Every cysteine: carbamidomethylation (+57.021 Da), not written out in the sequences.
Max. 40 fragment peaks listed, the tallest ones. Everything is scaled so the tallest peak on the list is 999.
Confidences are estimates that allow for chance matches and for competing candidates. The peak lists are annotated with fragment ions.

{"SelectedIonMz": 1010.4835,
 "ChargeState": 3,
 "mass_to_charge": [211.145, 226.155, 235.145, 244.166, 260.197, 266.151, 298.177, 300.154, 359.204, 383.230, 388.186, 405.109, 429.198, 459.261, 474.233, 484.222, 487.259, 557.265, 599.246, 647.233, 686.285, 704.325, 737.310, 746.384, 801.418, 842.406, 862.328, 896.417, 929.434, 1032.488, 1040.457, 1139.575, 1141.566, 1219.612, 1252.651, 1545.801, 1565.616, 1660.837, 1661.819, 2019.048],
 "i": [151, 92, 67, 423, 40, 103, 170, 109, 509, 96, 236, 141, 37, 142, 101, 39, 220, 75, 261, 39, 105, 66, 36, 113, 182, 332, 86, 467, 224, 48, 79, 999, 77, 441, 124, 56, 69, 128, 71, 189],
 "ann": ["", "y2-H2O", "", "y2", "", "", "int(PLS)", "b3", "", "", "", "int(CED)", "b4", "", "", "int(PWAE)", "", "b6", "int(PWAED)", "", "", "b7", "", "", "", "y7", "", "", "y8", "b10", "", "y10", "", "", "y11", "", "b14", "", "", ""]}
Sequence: GLEEAGFTNIECEDLVIPLSPWAEDPK [good, 90%]
Modified residues: only the fixed ones
Formula: C135H205N31O46S
Theoretical neutral mass: 3028.4376 Da
Mass error: -2.9 ppm
Share of listed intensity explained: 46%
Bond coverage: 11 of 26
Source protein: Methyltransferase (SMACR_09545, A0A8S8ZWZ3)
Measured neutral mass: 3028.429 Da
Order not fixed by the main ion series: G1-E3, A5-G6, T8-I10, E11-D14, L15-V16, P18-L19, P21-D25, P26-K27

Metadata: Biological source: Sordaria macrospora. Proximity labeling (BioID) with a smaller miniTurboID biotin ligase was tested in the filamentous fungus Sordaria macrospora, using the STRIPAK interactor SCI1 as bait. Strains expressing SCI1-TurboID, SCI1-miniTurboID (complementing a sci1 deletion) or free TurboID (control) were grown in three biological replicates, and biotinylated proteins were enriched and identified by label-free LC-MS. Sample details: material: mycelium, biotin affinity-enriched proteins; medium: Biomalt maize medium. The protein sample was treated with trypsin for digestion. Mass spectrometer used: Q Exactive HF. Charge deconvolution was applied to those fragments whose charge was readable.